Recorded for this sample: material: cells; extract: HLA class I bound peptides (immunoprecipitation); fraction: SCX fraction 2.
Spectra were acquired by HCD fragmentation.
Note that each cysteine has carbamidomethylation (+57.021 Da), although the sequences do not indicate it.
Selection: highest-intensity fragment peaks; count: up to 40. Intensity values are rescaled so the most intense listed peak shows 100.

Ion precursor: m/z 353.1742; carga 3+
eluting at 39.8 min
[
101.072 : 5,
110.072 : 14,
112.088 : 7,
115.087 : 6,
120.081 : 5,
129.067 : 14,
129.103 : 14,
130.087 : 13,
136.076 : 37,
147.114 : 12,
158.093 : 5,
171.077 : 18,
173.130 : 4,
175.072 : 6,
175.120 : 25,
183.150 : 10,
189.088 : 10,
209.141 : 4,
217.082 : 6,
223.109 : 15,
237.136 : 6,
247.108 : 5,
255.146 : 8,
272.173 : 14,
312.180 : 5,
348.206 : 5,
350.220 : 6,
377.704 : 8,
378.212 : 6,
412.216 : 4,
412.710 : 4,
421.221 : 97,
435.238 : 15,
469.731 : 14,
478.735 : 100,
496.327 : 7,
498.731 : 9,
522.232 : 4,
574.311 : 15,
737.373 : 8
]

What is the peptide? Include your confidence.
1) TDSYRYPR [very strong, 99%]

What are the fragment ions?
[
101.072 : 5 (?),
110.072 : 14 (?),
112.088 : 7 (imm. R-17),
115.087 : 6 (?),
120.081 : 5 (?),
129.067 : 14 (?),
129.103 : 14 (?),
130.087 : 13 (?),
136.076 : 37 (imm. Y),
147.114 : 12 (?),
158.093 : 5 (y1-17),
171.077 : 18 (?),
173.130 : 4 (?),
175.072 : 6 (?),
175.120 : 25 (y1),
183.150 : 10 (?),
189.088 : 10 (a2),
209.141 : 4 (?),
217.082 : 6 (b2),
223.109 : 15 (?),
237.136 : 6 (?),
247.108 : 5 (?),
255.146 : 8 (y2-17),
272.173 : 14 (y2),
312.180 : 5 (?),
348.206 : 5 (?),
350.220 : 6 (?),
377.704 : 8 (y5(2+)),
378.212 : 6 (?),
412.216 : 4 (y6-18(2+)),
412.710 : 4 (y6-17(2+)),
421.221 : 97 (y6(2+)),
435.238 : 15 (y3),
469.731 : 14 (y7-18(2+)),
478.735 : 100 (y7(2+)),
496.327 : 7 (?),
498.731 : 9 (?),
522.232 : 4 (int DSYR),
574.311 : 15 (y4-17),
737.373 : 8 (y5-17)
]